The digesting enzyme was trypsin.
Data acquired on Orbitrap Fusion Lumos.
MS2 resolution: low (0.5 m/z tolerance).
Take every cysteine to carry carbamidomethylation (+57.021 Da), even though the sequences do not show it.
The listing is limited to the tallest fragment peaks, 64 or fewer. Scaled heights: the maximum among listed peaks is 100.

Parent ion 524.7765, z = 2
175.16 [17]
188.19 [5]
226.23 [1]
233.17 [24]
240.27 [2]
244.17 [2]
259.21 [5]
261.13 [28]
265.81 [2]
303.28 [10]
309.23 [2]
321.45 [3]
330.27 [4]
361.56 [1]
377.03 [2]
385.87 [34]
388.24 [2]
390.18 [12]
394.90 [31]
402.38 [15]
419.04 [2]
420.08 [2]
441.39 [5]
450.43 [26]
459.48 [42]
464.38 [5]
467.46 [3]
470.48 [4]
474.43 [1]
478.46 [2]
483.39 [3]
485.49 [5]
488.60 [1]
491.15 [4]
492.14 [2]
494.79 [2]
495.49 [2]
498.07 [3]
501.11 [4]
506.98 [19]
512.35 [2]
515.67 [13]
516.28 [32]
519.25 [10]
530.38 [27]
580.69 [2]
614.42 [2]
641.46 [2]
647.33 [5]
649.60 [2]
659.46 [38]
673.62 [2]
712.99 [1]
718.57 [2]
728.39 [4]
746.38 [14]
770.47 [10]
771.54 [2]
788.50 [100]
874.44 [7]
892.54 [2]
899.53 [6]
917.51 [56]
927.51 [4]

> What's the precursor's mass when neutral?
(m/z − 1.00728) × 2 = 1047.538 Da.

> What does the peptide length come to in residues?
8 residues long.

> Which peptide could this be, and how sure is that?
MEEEKVKR
Chance of being right: 99%

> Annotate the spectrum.
175.16  y1
233.17  a2
261.13  b2
303.28  y2
330.27  y5(2+)
385.87  y6-H2O(2+)
390.18  b3
394.90  y6(2+)
402.38  y3
450.43  y7-H2O(2+)
459.48  y7(2+)
501.11  b4-H2O
515.67  p-H2O(2+)
519.25  b4
530.38  y4
641.46  y5-H2O
647.33  b5
659.46  y5
728.39  b6-H2O
746.38  b6
770.47  y6-H2O
788.50  y6
874.44  b7
899.53  y7-H2O
917.51  y7

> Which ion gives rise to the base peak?
The m/z 788.50 peak is y6, meaning the last 6 residues (EEKVKR), charge 1+.

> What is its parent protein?
Titin (TTN, A0ABM5EUM0), residues 10317 to 10324.